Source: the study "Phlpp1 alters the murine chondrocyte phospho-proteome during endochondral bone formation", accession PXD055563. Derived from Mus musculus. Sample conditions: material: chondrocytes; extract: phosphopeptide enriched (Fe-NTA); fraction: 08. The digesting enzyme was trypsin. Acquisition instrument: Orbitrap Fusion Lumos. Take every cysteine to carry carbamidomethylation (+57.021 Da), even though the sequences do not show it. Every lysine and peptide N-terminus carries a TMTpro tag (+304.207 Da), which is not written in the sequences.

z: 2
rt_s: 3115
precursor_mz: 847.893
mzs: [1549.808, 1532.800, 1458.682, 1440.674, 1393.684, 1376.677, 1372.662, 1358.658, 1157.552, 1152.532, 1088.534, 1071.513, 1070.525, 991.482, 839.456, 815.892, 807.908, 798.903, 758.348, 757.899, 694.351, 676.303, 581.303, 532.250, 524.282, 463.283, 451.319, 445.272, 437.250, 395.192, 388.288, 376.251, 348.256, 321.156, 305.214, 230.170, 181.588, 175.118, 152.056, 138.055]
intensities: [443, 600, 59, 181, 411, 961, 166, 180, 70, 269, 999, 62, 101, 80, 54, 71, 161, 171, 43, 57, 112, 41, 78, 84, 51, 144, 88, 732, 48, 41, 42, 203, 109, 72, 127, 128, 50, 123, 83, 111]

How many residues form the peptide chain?
Its length is 12 residues.

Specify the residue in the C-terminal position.
It is arginine (R).

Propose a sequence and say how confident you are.
AS(+79.97)PPAESM(+15.99)SVYR (0.99)

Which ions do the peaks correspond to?
175.118 y1, 305.214 whole tag, 321.156 y2-NH3, 348.256 a1, 376.251 b1, 395.192 int PPAE, 437.250 y3, 445.272 b2-H3PO4, 524.282 y4, 694.351 y6-CH4SO, 758.348 y6, 798.903 parent-H3PO4(2+), 815.892 parent-CH4SO(2+), 839.456 b6-H3PO4, 991.482 y9-CH4SO, 1088.534 y10-CH4SO, 1152.532 y10

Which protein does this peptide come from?
Protein TANC2 (Tanc2, A2A690), residues 1548 to 1559.

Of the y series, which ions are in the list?
y1, y3, y4, y6 and y10.

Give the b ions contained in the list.
b1.